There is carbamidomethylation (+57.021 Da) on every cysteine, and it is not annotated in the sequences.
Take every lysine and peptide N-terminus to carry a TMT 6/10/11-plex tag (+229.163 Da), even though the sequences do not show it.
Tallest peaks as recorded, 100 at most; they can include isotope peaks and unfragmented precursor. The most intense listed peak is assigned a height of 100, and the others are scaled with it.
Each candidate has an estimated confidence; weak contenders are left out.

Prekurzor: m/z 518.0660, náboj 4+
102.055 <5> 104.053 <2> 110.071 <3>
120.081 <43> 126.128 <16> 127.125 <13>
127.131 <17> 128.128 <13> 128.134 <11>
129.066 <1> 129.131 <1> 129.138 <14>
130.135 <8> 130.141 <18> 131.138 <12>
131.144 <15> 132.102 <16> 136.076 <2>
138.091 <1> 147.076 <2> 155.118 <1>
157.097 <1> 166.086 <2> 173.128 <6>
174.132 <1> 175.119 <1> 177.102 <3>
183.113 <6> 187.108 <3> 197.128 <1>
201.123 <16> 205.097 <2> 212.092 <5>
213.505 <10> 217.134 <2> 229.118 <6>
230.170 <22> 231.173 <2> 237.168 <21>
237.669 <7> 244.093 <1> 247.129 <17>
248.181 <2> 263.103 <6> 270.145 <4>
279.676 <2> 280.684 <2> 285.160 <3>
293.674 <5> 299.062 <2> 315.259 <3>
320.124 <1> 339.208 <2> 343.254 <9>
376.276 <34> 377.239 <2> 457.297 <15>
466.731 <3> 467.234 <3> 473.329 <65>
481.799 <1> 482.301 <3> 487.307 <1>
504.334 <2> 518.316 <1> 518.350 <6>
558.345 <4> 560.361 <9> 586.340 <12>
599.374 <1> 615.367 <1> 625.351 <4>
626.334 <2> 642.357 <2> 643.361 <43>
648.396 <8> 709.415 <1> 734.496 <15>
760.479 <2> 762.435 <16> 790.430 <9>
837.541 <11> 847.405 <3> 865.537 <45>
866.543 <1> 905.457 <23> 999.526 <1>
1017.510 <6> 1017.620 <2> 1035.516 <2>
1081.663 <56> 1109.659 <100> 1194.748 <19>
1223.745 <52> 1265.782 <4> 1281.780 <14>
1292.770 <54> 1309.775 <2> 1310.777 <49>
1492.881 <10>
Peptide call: FKMPFLSISSPK 0.99
Mods: only the fixed ones
Error: -0.7 ppm
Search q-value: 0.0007
Measured neutral mass: 2068.235 Da
Order not shown by the fragments: L6-S7, I8-S9
Marked peaks: 104.053 is imm(M); 120.081 is imm(F); 126.128 is reporter ion; 127.125 is reporter ion; 127.131 is reporter ion; 128.128 is reporter ion; 128.134 is reporter ion; 129.131 is reporter ion; 129.138 is reporter ion; 130.135 is reporter ion; 130.141 is reporter ion; 131.138 is reporter ion; 131.144 is reporter ion; 173.128 is int. LS-CO; 174.132 is int. LS-CO iso1; 183.113 is int. LS-H2O; 201.123 is int. LS; 230.170 is cleaved tag; 231.173 is cleaved tag iso1; 237.168 is y2++; 237.669 is y2++ iso1; 280.684 is y3++; 376.276 is y1; 377.239 is b1; 473.329 is y2; 481.799 is b4++; 560.361 is y3; 734.496 is b2; 760.479 is y5; 837.541 is a3; 865.537 is b3; 866.543 is b3 iso1; 1081.663 is a5; 1109.659 is b5; 1281.780 is a7; 1309.775 is b7

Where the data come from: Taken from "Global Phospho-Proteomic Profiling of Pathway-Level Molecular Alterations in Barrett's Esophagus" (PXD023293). The origin of the sample is Homo sapiens. Sample conditions: material: esophageal biopsy; multiplexed: Barrett's esophagus, paired adjacent normal and non-Barrett's control biopsies. Digested with trypsin. The measurements were made on Q Exactive HF-X. The software merged each recognised isotope cluster into one peak at charge 1.